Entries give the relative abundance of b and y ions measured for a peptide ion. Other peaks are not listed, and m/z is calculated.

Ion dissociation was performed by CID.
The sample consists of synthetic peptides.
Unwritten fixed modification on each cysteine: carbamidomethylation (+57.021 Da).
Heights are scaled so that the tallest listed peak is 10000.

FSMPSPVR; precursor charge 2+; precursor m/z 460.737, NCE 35
(235.108) 1000 b2
(278.166) 400 y5^2+
(343.686) 3899 y6^2+
(366.148) 800 b3
(371.240) 200 y3
(555.325) 10000 y5
(686.365) 1600 y6
(773.397) 300 y7

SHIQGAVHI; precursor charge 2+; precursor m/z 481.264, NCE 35
(225.098) 3101 b2
(233.624) 200 b4^2+
(269.161) 1100 y2
(338.182) 2100 b3
(368.229) 400 y3
(369.219) 200 y7^2+
(415.717) 10000 b8^2+
(437.748) 800 y8^2+
(439.266) 300 y4
(466.241) 1000 b4
(496.288) 900 y5
(594.299) 200 b6
(624.346) 1200 y6
(693.368) 1600 b7
(737.430) 3401 y7
(830.427) 600 b8

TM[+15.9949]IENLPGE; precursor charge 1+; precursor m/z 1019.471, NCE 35
(415.219) 100 y4
(491.217) 100 b4
(605.260) 300 b5
(658.304) 100 y6
(718.344) 10000 b6
(771.388) 300 y7
(815.397) 300 b7
(872.418) 1899 b8

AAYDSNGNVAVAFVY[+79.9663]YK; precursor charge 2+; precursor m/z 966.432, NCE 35
(310.176) 500 y2
(421.172) 400 b4
(508.204) 200 b5
(553.206) 6201 y3
(570.280) 200 y9^2+
(622.247) 300 b6
(627.302) 200 y10^2+
(652.274) 4700 y4
(655.813) 200 y11^2+
(679.268) 300 b7
(712.834) 300 y12^2+
(756.350) 600 y13^2+
(793.311) 700 b8
(799.343) 6602 y5
(813.864) 600 y14^2+
(870.380) 10000 y6
(892.380) 2800 b9
(895.395) 1600 y15^2+
(930.914) 900 y16^2+
(969.448) 100 y7
(1040.485) 6699 y8
(1062.485) 3799 b11
(1133.522) 2500 b12
(1139.554) 1500 y9
(1253.597) 800 y10
(1280.591) 2700 b13
(1310.618) 1801 y11
(1379.659) 3601 b14
(1424.661) 700 y12
(1511.693) 800 y13
(1622.689) 900 b15
(1626.720) 400 y14
(1785.752) 400 b16

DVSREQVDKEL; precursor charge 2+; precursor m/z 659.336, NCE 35
(215.103) 100 b2
(261.145) 100 y2
(389.239) 1000 y3
(430.722) 500 y7^2+
(458.236) 300 b4
(504.266) 800 y4
(529.267) 400 b9^2+
(552.288) 500 y9^2+
(587.278) 600 b5
(593.789) 10000 b10^2+
(601.822) 2600 y10^2+
(603.335) 2400 y5
(715.337) 1500 b6
(731.393) 200 y6
(814.405) 3601 b7
(860.436) 100 y7
(929.432) 4700 b8
(1057.527) 1801 b9
(1103.569) 200 y9

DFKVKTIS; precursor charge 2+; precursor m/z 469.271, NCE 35
(219.134) 200 y2
(263.103) 700 b2
(320.182) 100 y3
(338.224) 1600 y6^2+
(391.198) 300 b3
(411.758) 10000 y7^2+
(416.750) 1200 b7^2+
(448.277) 800 y4
(490.266) 1000 b4
(547.345) 2300 y5
(618.361) 600 b5
(675.440) 1500 y6
(719.409) 300 b6
(832.493) 200 b7